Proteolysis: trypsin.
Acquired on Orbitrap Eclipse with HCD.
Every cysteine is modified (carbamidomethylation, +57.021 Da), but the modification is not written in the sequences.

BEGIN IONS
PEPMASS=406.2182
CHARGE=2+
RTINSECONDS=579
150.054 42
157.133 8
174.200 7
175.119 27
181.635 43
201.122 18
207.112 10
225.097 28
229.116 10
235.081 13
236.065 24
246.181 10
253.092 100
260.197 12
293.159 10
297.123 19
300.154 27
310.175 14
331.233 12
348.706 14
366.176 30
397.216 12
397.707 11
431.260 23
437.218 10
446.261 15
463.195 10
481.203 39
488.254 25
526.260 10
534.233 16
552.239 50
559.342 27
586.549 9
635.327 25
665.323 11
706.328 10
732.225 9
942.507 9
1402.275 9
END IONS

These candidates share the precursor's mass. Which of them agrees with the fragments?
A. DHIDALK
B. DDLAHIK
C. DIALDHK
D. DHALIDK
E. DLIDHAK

Candidate A. Counting the matched b and y ions gives 10 for A, 4 for B, 4 for C, 5 for D and 3 for E.

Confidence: 99%
Peak assignments: int. ID-CO = 201.12; a2+ = 225.10; int. ID = 229.12; b2-H2O+ = 235.08; b2+ = 253.09; y2+ = 260.20; int. IDA = 300.15; y3+ = 331.23; y6++ = 348.71; b3+ = 366.18; precursor-H2O++ = 397.22; precursor-NH3++ = 397.71; y4+ = 446.26; b4-H2O+ = 463.20; b4+ = 481.20; b5-H2O+ = 534.23; b5+ = 552.24; y5+ = 559.34; b6+ = 665.32